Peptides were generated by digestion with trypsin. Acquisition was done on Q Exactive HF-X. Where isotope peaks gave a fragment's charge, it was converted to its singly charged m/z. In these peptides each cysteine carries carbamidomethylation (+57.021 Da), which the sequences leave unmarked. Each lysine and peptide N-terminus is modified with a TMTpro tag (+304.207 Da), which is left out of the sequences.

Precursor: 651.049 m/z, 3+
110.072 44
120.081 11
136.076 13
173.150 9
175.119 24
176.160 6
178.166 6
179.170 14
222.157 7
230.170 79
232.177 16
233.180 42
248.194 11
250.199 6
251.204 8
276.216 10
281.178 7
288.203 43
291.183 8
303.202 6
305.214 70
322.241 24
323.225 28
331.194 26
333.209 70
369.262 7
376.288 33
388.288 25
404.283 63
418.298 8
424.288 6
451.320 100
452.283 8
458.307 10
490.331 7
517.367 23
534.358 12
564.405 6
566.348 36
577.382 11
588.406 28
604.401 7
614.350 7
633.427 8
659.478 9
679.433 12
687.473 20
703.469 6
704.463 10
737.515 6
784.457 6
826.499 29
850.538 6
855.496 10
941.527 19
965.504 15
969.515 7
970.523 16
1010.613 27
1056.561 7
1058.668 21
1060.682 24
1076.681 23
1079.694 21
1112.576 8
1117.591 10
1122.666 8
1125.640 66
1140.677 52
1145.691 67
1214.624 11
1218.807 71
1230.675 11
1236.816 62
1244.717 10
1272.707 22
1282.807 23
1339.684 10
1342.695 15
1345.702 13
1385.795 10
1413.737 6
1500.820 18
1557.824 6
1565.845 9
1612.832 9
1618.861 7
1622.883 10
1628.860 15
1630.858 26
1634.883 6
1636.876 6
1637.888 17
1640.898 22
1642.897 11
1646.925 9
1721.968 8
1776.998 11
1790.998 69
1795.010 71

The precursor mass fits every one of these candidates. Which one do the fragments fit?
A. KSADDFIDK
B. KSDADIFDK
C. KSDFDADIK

KSADDFIDK, option A.

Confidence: high, 99%
Fragment annotation: 120.08 = immonium F; 305.21 = tag ion; 369.26 = b1++; 451.32 = y1; 566.35 = y2; 679.43 = y3; 737.52 = b1; 826.50 = y4; 941.53 = y5; 1010.61 = b4; 1056.56 = y6; 1125.64 = b5; 1214.62 = y8; 1244.72 = a6; 1272.71 = b6; 1385.80 = b7; 1500.82 = b8